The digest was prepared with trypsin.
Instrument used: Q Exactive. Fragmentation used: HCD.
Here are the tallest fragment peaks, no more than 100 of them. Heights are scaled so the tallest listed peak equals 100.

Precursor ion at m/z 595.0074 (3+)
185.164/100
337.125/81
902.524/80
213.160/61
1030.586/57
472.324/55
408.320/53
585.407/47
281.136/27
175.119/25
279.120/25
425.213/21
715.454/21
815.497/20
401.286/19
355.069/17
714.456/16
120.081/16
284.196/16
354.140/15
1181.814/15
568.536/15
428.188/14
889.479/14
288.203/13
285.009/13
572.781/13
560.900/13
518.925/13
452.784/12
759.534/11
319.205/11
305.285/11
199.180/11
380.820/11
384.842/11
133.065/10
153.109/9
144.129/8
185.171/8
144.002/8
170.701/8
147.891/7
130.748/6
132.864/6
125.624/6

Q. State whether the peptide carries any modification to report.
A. None to report.

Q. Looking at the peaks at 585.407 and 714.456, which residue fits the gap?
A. The residue matching the gap of 129.049 is glutamate (E), residue mass 129.043.

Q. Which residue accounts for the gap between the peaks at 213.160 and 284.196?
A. They sit 71.036 apart, and that matches alanine (A) (residue mass 71.037).

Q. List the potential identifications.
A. LVAAGGNGLQSTELALLR 99%

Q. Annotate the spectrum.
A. 175.12: y1+, 185.16: a2+, 213.16: b2+, 284.20: b3+, 288.20: y2+, 401.29: y3+, 472.32: y4+, 585.41: y5+, 714.46: y6+, 815.50: y7+, 902.52: y8+, 1030.59: y9+

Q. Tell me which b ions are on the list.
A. b2 and b3.

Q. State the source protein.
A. Uncharacterized protein (THSYN_22205, A0A2K8UCR9), residues 431 to 448.